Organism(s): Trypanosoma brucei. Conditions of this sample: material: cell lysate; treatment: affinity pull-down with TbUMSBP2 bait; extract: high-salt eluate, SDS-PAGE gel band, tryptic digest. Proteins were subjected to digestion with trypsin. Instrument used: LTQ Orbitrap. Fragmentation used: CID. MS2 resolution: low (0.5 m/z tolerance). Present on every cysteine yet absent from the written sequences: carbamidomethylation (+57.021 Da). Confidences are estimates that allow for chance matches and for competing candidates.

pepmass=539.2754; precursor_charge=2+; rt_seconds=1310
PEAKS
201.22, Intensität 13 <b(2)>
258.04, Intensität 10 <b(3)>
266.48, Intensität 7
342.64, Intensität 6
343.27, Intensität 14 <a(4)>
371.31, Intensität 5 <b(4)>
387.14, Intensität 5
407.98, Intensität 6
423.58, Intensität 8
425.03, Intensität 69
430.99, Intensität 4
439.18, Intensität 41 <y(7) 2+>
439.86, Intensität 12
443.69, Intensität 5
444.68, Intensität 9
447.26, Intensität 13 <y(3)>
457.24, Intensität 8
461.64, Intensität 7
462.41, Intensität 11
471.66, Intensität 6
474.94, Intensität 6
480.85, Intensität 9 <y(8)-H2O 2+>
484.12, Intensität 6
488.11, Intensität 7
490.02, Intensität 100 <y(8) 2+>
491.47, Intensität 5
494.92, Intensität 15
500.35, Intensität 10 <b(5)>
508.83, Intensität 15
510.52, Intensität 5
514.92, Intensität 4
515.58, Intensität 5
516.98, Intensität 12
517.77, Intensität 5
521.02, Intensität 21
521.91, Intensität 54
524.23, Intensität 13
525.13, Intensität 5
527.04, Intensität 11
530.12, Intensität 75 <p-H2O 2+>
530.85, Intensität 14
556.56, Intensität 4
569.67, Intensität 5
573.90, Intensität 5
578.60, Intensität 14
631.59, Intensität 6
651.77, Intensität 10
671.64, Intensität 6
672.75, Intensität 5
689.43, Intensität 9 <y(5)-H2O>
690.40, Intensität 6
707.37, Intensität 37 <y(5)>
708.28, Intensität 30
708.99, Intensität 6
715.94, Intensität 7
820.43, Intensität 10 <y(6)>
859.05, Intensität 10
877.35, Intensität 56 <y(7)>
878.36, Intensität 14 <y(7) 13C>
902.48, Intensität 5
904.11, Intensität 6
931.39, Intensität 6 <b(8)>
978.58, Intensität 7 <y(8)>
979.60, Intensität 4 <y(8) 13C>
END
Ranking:
* VTGIEMYHK | almost certain, 99%
Backbone bonds with an ion: 7 of 8
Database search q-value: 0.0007
Species: Trypanosoma brucei